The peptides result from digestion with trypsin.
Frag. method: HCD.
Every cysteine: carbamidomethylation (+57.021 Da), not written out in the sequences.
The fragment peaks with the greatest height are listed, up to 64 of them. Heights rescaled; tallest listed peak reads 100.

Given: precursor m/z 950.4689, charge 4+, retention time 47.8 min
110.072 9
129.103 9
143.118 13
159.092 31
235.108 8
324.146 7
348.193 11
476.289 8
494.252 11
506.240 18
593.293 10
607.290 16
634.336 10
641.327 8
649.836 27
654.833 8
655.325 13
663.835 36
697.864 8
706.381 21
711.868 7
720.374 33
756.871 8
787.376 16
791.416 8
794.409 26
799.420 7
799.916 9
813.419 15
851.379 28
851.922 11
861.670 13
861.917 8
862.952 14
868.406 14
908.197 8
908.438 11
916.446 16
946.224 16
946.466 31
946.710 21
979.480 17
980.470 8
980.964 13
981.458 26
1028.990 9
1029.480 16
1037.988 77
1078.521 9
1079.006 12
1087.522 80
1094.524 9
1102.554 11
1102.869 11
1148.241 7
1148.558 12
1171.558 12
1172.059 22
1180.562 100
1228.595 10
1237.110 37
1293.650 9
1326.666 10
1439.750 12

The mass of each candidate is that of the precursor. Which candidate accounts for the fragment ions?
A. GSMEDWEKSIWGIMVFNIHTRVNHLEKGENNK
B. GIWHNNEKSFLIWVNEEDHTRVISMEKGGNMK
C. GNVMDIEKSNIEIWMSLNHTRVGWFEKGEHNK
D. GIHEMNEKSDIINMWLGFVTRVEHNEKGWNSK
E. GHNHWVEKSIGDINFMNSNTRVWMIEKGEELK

Option B, GIWHNNEKSFLIWVNEEDHTRVISMEKGGNMK.

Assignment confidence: 0.99
Interpreted peaks: imm(H) 110.072, y1-H2O 129.103, a2 143.118, imm(W) 159.092, int. SF 235.108, int. WH 324.146, int. SFL 348.193, int. KSFL 476.289, b4 494.252, y5 506.240, b10++ 607.290, y6 634.336, b11-H2O++ 654.833, b11-NH3++ 655.325, b11++ 663.835, b12-NH3++ 711.868, b12++ 720.374, y20+++ 787.376, y14++ 794.409, b13++ 813.419, b7 851.379, y15++ 851.922, b14++ 862.952, y16++ 916.446, precursor-NH3++++ 946.224, b8 979.480, y17++ 980.964, y9 981.458, y18-H2O++ 1028.990, y18-NH3++ 1029.480, y18++ 1037.988, y19-H2O++ 1078.521, y19-NH3++ 1079.006, y19++ 1087.522, y10 1094.524, y28+++ 1102.554, y29+++ 1148.241, y20-H2O++ 1171.558, y20-NH3++ 1172.059, y20++ 1180.562, y21-NH3++ 1228.595, y21++ 1237.110, y22++ 1293.650, b11 1326.666, b12 1439.750